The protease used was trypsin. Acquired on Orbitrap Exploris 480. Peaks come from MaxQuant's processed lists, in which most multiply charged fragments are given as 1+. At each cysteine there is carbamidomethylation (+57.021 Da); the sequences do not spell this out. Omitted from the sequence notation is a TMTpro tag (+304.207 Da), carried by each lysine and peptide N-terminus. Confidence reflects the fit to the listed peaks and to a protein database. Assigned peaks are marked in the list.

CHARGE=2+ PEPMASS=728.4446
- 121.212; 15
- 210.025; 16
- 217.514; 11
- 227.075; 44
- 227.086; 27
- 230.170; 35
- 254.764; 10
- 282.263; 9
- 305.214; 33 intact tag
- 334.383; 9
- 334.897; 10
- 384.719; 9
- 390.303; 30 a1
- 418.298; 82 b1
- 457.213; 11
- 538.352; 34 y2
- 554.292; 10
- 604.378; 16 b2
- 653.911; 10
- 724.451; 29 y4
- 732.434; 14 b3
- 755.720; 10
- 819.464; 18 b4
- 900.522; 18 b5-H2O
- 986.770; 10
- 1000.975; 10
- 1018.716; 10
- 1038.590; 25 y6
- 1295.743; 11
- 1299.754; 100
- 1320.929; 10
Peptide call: IWQSVSK
Est. probability: 0.45
Could also be: LWQSVSK [0.45]